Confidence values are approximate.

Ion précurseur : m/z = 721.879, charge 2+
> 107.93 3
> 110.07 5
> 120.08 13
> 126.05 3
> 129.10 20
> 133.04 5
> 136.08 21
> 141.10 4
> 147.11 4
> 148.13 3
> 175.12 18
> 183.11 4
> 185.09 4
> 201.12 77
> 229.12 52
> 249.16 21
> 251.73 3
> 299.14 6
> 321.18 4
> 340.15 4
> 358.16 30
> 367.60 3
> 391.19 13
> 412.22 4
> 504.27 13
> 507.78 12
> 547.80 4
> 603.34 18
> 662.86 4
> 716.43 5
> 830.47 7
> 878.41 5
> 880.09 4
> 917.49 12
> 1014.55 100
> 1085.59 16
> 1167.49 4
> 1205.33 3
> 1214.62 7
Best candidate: DLEAPSNLVISER (confidence 99%)
Molecular formula: C61H103N17O23 | Monoisotopic mass: 1441.7413 Da | From protein: Collagen alpha-1(XII) chain (COL12A1, Q99715) | Protein positions: 1384-1396 | Taxon: Homo sapiens | Measured neutral mass: 1441.743 Da | Order not shown by the fragments: D1-L2, S11-E12
Peaks accounted for:
175.12	y1
185.09	internal PS
201.12	a2
229.12	b2
299.14	internal PSN
340.15	b3-H2O
358.16	b3
391.19	y3
504.27	y4
507.78	y9++
603.34	y5
716.43	y6
830.47	y7
917.49	y8
1014.55	y9
1085.59	y10

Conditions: The specimen is from Homo sapiens. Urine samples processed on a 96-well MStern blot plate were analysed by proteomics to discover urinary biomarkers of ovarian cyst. Sample conditions: material: urine; method: MStern blot, Q Exactive, 75 min gradient, DDA. Acquired with HCD fragmentation.